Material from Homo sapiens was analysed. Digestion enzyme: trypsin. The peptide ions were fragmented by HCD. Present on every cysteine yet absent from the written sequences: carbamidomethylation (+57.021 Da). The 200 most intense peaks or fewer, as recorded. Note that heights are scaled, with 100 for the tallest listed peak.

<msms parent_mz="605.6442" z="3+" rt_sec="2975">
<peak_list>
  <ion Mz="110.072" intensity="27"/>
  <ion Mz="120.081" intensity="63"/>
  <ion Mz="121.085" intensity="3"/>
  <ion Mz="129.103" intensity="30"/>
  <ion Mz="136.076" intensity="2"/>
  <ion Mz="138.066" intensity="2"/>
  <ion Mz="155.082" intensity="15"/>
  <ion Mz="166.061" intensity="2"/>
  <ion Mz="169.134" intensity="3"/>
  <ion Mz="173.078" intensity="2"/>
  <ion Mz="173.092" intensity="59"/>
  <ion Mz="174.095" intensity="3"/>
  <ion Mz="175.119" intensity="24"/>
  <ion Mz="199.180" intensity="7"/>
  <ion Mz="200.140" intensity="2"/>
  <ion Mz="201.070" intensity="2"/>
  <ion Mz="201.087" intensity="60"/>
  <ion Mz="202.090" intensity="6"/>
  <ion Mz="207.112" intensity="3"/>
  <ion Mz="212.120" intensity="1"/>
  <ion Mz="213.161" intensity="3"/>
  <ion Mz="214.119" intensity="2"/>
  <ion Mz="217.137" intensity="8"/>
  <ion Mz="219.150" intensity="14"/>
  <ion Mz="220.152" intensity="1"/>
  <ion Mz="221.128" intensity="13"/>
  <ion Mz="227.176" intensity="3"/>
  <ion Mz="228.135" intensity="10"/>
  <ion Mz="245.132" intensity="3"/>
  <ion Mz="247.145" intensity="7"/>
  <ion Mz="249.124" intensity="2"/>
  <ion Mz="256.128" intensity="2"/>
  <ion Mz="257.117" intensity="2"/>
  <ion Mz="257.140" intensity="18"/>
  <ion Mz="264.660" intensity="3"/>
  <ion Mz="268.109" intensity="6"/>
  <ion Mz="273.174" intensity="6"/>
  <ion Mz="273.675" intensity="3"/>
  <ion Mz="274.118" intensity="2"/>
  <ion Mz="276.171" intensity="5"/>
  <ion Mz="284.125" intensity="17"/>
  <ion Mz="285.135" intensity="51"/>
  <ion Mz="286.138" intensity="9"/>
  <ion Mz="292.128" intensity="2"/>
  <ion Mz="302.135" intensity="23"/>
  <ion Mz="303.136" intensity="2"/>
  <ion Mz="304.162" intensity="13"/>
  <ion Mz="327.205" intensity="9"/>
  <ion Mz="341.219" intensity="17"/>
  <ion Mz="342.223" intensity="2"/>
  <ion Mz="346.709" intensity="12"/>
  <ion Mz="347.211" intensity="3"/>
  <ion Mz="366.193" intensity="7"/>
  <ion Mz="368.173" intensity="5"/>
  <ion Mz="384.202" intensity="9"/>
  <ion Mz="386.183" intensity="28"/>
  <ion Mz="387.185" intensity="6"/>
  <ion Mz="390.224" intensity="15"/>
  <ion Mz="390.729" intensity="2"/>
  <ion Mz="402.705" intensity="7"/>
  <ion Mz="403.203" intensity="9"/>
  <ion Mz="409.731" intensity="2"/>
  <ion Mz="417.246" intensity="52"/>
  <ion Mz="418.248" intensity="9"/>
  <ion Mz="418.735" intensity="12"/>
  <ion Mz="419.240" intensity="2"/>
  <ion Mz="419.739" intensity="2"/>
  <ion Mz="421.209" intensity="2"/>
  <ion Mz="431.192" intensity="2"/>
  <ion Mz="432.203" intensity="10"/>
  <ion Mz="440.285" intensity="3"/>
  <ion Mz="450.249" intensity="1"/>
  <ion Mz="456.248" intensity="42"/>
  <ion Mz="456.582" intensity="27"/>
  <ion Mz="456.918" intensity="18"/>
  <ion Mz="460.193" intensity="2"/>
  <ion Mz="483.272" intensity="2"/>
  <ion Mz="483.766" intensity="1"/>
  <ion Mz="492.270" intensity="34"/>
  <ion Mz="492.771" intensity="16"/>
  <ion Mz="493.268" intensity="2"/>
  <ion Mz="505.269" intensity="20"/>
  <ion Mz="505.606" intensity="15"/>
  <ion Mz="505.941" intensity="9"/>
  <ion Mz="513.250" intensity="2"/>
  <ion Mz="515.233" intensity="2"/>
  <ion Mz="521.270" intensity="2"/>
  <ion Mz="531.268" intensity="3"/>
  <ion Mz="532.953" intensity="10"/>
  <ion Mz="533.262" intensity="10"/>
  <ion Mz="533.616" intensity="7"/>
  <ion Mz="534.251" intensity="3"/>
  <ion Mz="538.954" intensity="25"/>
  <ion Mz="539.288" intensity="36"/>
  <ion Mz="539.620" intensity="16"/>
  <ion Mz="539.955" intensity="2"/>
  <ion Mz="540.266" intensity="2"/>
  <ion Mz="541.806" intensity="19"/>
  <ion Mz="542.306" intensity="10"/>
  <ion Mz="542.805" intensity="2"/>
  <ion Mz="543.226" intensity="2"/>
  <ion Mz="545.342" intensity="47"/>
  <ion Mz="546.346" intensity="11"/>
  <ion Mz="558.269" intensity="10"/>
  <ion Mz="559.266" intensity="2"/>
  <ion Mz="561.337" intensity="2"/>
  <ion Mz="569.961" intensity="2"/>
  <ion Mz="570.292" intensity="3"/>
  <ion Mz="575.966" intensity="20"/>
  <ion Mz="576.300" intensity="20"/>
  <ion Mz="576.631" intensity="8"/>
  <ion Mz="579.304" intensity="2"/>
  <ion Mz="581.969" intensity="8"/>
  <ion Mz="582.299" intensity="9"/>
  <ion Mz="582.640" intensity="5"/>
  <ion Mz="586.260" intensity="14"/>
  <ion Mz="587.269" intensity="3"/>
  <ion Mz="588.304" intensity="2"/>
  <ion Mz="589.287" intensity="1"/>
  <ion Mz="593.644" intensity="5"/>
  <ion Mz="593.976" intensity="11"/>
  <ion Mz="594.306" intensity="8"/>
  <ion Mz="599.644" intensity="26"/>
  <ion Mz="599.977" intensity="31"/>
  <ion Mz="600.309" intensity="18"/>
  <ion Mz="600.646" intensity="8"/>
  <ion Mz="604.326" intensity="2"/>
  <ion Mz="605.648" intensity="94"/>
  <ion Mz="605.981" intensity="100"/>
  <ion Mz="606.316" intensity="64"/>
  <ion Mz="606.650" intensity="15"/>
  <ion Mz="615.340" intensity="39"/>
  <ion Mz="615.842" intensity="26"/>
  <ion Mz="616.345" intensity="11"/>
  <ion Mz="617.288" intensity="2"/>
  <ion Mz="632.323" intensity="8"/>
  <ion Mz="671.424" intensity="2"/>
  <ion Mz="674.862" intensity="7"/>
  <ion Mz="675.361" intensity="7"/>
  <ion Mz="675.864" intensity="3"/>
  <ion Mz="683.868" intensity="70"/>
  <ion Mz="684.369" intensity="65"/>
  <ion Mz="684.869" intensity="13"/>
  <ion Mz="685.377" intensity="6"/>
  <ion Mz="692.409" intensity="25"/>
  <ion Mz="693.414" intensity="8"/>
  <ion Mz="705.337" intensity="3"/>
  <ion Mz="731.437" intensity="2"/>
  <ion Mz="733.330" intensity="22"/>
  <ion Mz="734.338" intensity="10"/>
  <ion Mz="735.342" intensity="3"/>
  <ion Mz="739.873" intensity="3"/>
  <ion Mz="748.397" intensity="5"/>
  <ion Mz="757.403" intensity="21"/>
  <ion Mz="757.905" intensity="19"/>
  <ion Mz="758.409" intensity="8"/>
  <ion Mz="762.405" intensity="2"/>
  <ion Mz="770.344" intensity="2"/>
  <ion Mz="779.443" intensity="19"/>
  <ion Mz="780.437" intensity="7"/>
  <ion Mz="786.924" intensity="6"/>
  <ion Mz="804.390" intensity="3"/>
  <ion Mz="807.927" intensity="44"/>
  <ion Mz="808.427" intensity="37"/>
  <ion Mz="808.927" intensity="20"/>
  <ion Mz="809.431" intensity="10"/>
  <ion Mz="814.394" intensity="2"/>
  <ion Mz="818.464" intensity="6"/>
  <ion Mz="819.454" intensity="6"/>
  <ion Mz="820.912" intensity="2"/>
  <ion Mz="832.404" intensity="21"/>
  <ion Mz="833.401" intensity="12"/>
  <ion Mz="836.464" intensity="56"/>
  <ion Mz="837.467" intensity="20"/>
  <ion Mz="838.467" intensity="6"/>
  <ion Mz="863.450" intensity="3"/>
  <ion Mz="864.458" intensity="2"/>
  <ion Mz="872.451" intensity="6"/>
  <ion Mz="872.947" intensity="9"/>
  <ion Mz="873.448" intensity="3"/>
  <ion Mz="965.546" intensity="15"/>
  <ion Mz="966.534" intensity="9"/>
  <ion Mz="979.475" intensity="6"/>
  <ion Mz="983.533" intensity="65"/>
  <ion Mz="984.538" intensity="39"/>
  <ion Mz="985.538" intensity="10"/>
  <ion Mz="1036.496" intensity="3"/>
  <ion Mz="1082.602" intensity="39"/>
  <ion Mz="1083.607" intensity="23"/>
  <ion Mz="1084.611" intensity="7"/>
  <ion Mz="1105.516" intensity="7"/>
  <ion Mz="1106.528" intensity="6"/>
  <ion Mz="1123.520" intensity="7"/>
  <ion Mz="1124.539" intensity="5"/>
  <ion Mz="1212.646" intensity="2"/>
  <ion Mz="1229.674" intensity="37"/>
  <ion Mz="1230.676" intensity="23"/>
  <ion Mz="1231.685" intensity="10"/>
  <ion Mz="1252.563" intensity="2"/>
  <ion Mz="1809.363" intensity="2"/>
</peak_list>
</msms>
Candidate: AETFHFVFGSFKLER - 0.99
Calculated mass: 1813.9152 Da
Error: -2.4 ppm
Bonds covered: 14 of 14
Measured neutral mass: 1813.911 Da
Residues whose order the peaks leave open: none
Peak labels: 110.072 (H immonium), 120.081 (F immonium), 121.085 (F immonium isotope), 173.092 (a2), 174.095 (a2 isotope), 175.119 (y1), 201.087 (b2), 202.090 (b2 isotope), 219.150 (internal FV-28), 220.152 (internal FV-28 isotope), 221.128 (internal TF-28), 247.145 (internal FV), 249.124 (internal TF), 257.140 (internal FH-28), 264.660 (y4-17^2), 273.174 (y4^2), 273.675 (y4^2 isotope), 274.118 (internal FGS-18), 276.171 (internal FK), 284.125 (b3-18), 285.135 (internal FH), 286.138 (internal FH isotope), 292.128 (internal FGS), 302.135 (b3), 303.136 (b3 isotope), 304.162 (y2), 346.709 (y5^2), 347.211 (y5^2 isotope), 368.173 (internal TFH-18), 384.202 (internal HFV), 386.183 (internal TFH), 387.185 (internal TFH isotope), 390.224 (y6^2), 390.729 (y6^2 isotope), 409.731 (y7-18^2), 417.246 (y3), 418.248 (y3 isotope), 418.735 (y7^2), 419.240 (y7^2 isotope), 419.739 (y7^2 2nd isotope), 431.192 (b4-18), 432.203 (internal FHF), 492.270 (y8^2), 492.771 (y8^2 isotope), 493.268 (y8^2 2nd isotope), 505.269 (y12^3), 505.606 (y12^3 isotope), 505.941 (y12^3 2nd isotope), 538.954 (y13^3), 539.288 (y13^3 isotope), 539.620 (y13^3 2nd isotope), 539.955 (y13^3 3rd isotope), 541.806 (y9^2), 542.306 (y9^2 isotope), 542.805 (y9^2 2nd isotope), 545.342 (y4), 546.346 (y4 isotope), 558.269 (a5), 581.969 (y14^3), 582.299 (y14^3 isotope), 586.260 (b5), 587.269 (b5 isotope), 599.644 (precursor-18^3), 599.977 (precursor-18^3 isotope), 600.309 (precursor-18^3 2nd isotope), 600.646 (precursor-18^3 3rd isotope), 605.648 (precursor^3), 605.981 (precursor^3 isotope), 606.316 (precursor^3 2nd isotope), 606.650 (precursor^3 3rd isotope), 615.340 (y10^2), 615.842 (y10^2 isotope), 616.345 (y10^2 2nd isotope), 674.862 (y11-18^2), 675.361 (y11-18^2 isotope), 675.864 (y11-18^2 2nd isotope), 683.868 (y11^2), 684.369 (y11^2 isotope), 684.869 (y11^2 2nd isotope), 692.409 (y5), 693.414 (y5 isotope), 705.337 (a6), 733.330 (b6), 734.338 (b6 isotope), 735.342 (b6 2nd isotope), 748.397 (y12-18^2), 757.403 (y12^2), 757.905 (y12^2 isotope), 758.409 (y12^2 2nd isotope), 779.443 (y6), 807.927 (y13^2), 808.427 (y13^2 isotope), 808.927 (y13^2 2nd isotope), 809.431 (y13^2 3rd isotope), 814.394 (b7-18), 820.912 (b14^2), 832.404 (b7), 833.401 (b7 isotope), 836.464 (y7), 837.467 (y7 isotope), 838.467 (y7 2nd isotope), 863.450 (y14-18^2), 872.451 (y14^2), 872.947 (y14^2 isotope), 873.448 (y14^2 2nd isotope), 979.475 (b8), 983.533 (y8), 984.538 (y8 isotope), 985.538 (y8 2nd isotope), 1036.496 (b9), 1082.602 (y9), 1083.607 (y9 isotope), 1084.611 (y9 2nd isotope), 1105.516 (b10-18), 1106.528 (b10-18 isotope), 1123.520 (b10), 1212.646 (y10-17), 1229.674 (y10), 1230.676 (y10 isotope), 1231.685 (y10 2nd isotope)